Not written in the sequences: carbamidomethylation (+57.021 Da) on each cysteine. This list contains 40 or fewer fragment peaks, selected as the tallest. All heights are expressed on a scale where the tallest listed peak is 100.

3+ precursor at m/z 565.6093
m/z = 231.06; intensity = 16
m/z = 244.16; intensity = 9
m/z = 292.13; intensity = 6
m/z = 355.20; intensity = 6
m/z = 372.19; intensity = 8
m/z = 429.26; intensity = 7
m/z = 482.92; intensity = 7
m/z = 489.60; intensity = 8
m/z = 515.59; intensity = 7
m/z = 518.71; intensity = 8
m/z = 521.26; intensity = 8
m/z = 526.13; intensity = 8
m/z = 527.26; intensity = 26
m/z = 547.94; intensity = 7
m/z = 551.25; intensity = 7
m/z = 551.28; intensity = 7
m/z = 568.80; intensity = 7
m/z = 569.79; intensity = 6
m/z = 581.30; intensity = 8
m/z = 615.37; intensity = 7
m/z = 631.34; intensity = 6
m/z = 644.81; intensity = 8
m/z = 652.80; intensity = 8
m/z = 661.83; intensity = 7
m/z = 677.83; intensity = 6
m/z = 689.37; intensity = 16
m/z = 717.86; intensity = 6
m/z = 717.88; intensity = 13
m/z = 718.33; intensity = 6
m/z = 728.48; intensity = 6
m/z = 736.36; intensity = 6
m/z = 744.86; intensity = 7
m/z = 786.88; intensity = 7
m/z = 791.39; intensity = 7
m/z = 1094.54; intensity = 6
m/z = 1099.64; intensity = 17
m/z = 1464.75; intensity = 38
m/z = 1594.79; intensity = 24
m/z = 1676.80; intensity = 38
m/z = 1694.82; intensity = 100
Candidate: DDSDYKDELLKEPK
Posterior probability: 0.90
Precursor mass error: +0.8 ppm | Intensity explained: 27% | Protein: DoxX protein (SAMN05444388_10477, A0A1M5M9B8) | Residues: 255-268 | Observed mass: 1693.806 Da
Peaks accounted for:
244.16  y2
1099.64  y9
689.37  y11++
1464.75  y12
527.26  y13+++
231.06  b2
355.20  y3-H2O
652.80  b11-H2O++

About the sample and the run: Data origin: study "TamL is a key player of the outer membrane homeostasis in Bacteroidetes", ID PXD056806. Sample: Flavobacterium johnsoniae. Protease used: trypsin. The measurements were made on timsTOF Pro.